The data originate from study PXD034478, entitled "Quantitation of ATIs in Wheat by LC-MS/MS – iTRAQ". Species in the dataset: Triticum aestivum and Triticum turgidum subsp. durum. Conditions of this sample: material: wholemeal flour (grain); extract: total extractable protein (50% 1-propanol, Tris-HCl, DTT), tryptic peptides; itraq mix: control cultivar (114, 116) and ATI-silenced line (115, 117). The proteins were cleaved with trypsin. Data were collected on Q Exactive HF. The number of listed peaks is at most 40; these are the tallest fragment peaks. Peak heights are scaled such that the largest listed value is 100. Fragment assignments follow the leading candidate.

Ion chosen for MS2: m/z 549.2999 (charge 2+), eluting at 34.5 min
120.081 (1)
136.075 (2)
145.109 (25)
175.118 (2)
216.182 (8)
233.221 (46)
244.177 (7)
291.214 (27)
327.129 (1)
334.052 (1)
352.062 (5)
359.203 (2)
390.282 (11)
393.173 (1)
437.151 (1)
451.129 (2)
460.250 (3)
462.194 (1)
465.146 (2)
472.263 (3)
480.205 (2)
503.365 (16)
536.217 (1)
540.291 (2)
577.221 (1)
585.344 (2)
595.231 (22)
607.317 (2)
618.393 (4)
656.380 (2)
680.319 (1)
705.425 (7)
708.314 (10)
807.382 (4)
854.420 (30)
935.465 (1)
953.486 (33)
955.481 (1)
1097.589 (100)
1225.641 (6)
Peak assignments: 1097.589 precursor, 854.420 y6, 291.214 y1, 145.109 cleaved tag, 595.231 b4, 503.365 y3, 390.282 y2, 708.314 b5, 216.182 a1, 705.425 y5, 244.177 b1, 352.062 internal C(+45.99)SD, 618.393 y4, 807.382 b6, 465.146 internal C(+45.99)SDL, 540.291 precursor-H2O^2+, 480.205 b3, 577.221 b4-H2O, 680.319 a5, 334.052 internal C(+45.99)SD-H2O, 393.173 b2, 462.194 b3-H2O
Suggested sequence: (+144.10)-VC(+45.99)SDLVK(+144.10) (very strong, 99%)
Formula: C41[13C]6H84N10[15N]2O13S2
Theoretical neutral mass: 1096.5864 Da
Intensity explained: 72%
Precursor neutral mass: 1096.585 Da